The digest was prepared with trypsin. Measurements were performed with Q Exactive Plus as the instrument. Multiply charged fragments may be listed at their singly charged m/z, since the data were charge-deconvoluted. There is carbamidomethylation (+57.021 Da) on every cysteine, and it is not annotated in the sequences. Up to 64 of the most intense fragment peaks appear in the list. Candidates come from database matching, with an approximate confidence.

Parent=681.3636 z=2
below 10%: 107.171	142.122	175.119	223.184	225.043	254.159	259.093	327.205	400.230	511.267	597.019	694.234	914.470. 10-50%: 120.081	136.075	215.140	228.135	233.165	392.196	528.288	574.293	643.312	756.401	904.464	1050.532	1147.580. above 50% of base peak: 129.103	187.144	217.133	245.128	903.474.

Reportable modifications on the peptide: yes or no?
None.

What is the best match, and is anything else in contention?
ITPFFLDQARGP (99%)

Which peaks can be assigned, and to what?
217.133	int PF-CO
245.128	int PF
903.474	y8
187.144	a2
1050.532	y9
1147.580	y10
528.288	y5
574.293	y10 2+
643.312	y6
756.401	y7
215.140	b2
120.081	Imm-F
392.196	int PFF
400.230	y4
511.267	y5-NH3

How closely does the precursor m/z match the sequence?
Calculated m/z: 681.3642; error: -0.9 ppm.

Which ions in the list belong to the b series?
b2.

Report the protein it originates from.
polynucleotide 5'-hydroxyl-kinase (NVIE_026370, A0A060HU30), residues 363 to 374.

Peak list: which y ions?
y4, y5, y6, y7, y8, y9 and y10.